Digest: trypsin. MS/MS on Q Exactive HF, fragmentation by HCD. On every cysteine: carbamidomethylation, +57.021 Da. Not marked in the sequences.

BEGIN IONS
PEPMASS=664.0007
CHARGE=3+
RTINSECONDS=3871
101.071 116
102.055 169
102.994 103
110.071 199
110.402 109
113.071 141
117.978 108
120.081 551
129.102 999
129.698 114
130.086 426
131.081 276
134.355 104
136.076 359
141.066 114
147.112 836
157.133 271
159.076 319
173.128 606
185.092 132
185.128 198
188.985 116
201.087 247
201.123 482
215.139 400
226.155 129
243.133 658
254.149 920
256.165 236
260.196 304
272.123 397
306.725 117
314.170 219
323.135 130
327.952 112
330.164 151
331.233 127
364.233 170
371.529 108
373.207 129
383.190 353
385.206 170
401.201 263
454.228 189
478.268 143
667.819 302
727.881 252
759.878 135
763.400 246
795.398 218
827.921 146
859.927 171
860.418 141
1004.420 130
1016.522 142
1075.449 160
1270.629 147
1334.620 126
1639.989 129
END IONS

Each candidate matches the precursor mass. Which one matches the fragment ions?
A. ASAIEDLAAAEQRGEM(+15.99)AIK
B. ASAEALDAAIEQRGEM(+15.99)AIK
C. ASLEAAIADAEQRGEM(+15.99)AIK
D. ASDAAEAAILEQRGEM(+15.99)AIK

C, that is, ASLEAAIADAEQRGEM(+15.99)AIK.

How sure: 0.99
Ion assignments:
* 129.102 = y1-H2O
* 254.149 = b3-H2O
* 147.112 = y1
* 130.086 = y1-NH3
* 272.123 = internal EAA
* 383.190 = b4-H2O
* 159.076 = b2
* 260.196 = y2
* 667.819 = y12^2
* 131.081 = a2
* 401.201 = b4
* 727.881 = y14-CH4SO^2
* 763.400 = y15-CH4SO^2
* 256.165 = internal AAI
* 314.170 = internal LEA
* 795.398 = y15^2
* 454.228 = b5-H2O
* 859.927 = y16^2
* 385.206 = internal LEAA
* 102.055 = Imm-E
* 330.164 = internal SLE
* 1270.629 = y12-CH4SO
* 827.921 = y16-CH4SO^2
* 478.268 = y4
* 759.878 = y14^2
* 373.207 = a4
* 331.233 = y3
* 1334.620 = y12
* 101.071 = Imm-Q
* 141.066 = b2-H2O